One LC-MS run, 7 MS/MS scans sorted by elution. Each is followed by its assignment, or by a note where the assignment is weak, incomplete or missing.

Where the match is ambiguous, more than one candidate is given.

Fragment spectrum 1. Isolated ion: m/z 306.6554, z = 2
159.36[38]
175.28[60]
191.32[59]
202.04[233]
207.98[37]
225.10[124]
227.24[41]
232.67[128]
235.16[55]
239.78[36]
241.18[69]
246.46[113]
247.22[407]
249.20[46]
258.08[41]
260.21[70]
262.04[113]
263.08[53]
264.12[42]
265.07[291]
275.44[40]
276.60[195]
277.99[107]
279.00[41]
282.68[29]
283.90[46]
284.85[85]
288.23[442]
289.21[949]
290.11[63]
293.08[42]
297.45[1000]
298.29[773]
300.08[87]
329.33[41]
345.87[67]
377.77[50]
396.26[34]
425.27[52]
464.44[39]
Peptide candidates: no confident match

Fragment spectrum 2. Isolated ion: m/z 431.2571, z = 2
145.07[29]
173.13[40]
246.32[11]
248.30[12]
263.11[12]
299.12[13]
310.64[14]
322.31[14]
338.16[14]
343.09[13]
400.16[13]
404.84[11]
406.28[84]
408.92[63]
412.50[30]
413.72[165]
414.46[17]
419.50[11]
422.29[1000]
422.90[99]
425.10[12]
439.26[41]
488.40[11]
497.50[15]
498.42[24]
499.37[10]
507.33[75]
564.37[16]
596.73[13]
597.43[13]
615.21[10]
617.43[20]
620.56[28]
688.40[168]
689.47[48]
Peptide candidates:
#1 QLLTGTTK, probability 0.98
Share of listed intensity explained: 57%
Explained peaks:
- y4, 406.28
- y5, 507.33
- y6, 620.56
- b4-NH3, 439.26
- parent-H2O^2+, 422.29

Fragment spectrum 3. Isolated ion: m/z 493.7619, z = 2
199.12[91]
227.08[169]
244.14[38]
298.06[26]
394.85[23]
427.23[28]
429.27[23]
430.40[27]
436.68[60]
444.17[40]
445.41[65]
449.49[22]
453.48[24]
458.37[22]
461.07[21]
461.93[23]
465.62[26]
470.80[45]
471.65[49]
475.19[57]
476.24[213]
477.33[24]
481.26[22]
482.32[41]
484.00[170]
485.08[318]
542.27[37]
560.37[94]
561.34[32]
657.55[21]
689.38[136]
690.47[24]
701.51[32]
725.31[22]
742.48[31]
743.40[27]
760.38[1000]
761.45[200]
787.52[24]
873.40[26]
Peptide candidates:
#1 LLAEDGGSPK, probability 0.99
Share of listed intensity explained: 64%
Explained peaks:
- y2, 244.14
- y6, 560.37
- y7, 689.38
- y8, 760.38
- y9, 873.40
- b8-H2O, 725.31
- a2, 199.12
- b2 or y2-NH3, 227.08
- parent-H2O^2+, 485.08
- y6 M+1, 561.34
- y7 M+1, 690.47
- y8 M+1, 761.45

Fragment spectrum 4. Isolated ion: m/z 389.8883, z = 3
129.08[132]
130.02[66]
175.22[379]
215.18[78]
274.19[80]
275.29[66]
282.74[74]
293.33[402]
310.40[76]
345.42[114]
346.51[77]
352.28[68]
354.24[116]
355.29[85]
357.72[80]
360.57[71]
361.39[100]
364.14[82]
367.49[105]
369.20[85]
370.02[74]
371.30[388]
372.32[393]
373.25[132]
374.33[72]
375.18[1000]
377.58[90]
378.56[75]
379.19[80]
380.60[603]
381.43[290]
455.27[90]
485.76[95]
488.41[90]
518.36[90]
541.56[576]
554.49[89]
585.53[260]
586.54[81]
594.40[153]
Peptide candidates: unassigned

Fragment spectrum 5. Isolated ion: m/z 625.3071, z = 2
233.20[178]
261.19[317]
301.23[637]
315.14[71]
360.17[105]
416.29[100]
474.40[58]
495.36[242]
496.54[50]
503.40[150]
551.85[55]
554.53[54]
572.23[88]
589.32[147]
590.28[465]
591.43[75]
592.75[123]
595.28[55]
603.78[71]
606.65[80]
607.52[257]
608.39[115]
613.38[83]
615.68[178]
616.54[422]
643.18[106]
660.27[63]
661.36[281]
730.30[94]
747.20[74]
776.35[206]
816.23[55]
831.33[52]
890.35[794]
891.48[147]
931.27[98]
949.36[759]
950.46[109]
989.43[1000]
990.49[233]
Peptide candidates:
#1 FLVNDASSDPGK, probability 0.99
Share of listed intensity explained: 82%
Explained peaks:
- y3, 301.23
- y4, 416.29
- y5, 503.40
- y6, 590.28
- y7, 661.36
- y8, 776.35
- y9, 890.35
- y10, 989.43
- y10^2+, 495.36
- y11^2+, 551.85
- b2, 261.19
- b3, 360.17
- b4, 474.40
- b5, 589.32
- b6, 660.27
- b9, 949.36
- b7-NH3, 730.30
- a2, 233.20
- b5-NH3 or y6-H2O, 572.23
- parent-H2O^2+, 616.54
- y6 M+1, 591.43
- y9 M+1, 891.48
- b9 M+1, 950.46
- y10 M+1, 990.49

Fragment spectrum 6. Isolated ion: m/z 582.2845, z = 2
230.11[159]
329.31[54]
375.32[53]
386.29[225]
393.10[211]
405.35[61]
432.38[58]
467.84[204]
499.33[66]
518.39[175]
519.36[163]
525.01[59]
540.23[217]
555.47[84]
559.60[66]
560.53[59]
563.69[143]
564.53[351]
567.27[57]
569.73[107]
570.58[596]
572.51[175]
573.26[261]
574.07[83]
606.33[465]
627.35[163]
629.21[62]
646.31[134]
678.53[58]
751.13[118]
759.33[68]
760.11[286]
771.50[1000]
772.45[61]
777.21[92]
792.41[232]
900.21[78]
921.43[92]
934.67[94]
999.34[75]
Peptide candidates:
#1 ELEWSSGEVK, probability 0.99
Share of listed intensity explained: 41%
Explained peaks:
- y3, 375.32
- y4, 432.38
- y6, 606.33
- y7, 792.41
- y8, 921.43
- b4-H2O, 540.23
- b5-H2O, 627.35
- b7-H2O, 771.50
- b8-H2O, 900.21
- b9-H2O, 999.34
- parent-H2O^2+, 573.26
- b7-H2O M+1, 772.45

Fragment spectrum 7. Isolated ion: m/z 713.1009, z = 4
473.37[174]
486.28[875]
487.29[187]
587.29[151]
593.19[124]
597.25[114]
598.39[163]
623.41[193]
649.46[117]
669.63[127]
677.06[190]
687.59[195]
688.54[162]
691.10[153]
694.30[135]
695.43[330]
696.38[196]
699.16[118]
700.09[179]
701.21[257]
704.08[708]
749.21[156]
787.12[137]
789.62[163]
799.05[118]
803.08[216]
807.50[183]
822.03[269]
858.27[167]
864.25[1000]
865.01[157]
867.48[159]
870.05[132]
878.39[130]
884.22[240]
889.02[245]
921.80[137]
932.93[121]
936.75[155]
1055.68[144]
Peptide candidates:
#1 IQAVDADDKVPNNVVTYAM[+15.9949]TTNSPNR, probability 0.80
#2 IQAIDADDKVPNNVVSYAM[+15.9949]TTNSPNR, probability 0.05
Another sequence also explains some of the peaks.
Explained peaks (top candidate):
- y4, 473.37
- y5, 587.29
- y7, 789.62
- y8, 936.75
- b6, 598.39
- b10, 1055.68
- b13^2+, 691.10
- b7-H2O, 695.43
- b7-H2O M+1, 696.38

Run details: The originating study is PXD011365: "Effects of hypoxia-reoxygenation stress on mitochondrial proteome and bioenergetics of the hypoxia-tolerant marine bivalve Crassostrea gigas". Organism of origin: Magallana gigas. Experimental condition: material: gill mitochondria. Peptides were generated by digestion with trypsin. Fragmentation: CID. Expect fragment mass errors of up to 0.5 m/z.